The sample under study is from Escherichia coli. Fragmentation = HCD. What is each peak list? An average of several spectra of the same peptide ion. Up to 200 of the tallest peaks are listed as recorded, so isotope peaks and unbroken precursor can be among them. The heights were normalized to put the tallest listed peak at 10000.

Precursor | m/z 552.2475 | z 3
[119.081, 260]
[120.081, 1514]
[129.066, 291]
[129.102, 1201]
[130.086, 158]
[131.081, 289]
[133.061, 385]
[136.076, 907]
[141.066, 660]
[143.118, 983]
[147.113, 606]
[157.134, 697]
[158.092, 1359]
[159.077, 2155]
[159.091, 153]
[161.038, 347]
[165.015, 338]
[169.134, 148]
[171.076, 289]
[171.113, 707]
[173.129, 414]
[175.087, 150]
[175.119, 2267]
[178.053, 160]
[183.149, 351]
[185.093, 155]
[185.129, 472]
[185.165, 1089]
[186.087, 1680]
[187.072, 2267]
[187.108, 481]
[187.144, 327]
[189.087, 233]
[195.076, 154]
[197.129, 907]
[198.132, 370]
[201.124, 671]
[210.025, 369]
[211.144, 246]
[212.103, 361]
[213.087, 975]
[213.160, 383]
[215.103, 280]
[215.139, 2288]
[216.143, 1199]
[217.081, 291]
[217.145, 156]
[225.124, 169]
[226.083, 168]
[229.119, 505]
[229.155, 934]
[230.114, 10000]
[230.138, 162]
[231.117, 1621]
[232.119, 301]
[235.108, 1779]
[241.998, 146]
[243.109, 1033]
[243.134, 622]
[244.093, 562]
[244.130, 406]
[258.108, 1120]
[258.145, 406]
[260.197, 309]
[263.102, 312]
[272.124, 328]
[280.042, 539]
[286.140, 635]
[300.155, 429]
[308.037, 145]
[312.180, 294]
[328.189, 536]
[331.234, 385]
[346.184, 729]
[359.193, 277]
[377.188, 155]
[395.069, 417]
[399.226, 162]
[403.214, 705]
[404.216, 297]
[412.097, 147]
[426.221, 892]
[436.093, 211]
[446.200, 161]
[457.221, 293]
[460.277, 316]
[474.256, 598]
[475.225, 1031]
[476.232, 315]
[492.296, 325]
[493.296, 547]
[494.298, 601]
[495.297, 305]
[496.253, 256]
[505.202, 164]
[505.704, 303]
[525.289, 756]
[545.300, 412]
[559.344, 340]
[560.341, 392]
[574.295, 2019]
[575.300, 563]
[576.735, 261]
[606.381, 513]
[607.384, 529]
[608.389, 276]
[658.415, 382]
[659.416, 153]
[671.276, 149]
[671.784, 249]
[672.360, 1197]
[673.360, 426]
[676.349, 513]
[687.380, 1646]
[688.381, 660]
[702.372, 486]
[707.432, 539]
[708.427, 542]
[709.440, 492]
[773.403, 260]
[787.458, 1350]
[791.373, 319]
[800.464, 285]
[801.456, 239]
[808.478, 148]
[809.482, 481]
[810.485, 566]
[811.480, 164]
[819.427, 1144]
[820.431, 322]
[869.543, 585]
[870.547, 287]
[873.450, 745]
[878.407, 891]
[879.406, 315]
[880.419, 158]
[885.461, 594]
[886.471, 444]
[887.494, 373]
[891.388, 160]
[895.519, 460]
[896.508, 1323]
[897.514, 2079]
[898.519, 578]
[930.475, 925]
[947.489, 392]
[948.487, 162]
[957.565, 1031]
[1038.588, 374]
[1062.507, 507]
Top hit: DAALSC(+31.99)DQFFVNHR
Assignment confidence: very strong, 99%
Modifications: dioxidation on C6
Elemental formula: C70H103N21O24S
Share of listed intensity explained: 31%
Backbone bonds with an ion: 10 of 13
Source protein: Small ribosomal subunit protein uS2 (rpsB, P0A7V0)
Residues: 82-95
Protein's organism: Escherichia coli
Fragment annotation:
120.081  imm F
158.092  y1-NH3
159.077  a2
175.119  y1
187.072  b2
230.114  a3
231.117  a3 13C
232.119  a3 13C2
258.108  b3
312.180  y2
426.221  y3
525.289  y4
672.360  y5
673.360  y5 13C
819.427  y6
820.431  y6 13C
930.475  y7-NH3
947.489  y7
948.487  y7 13C
1062.507  y8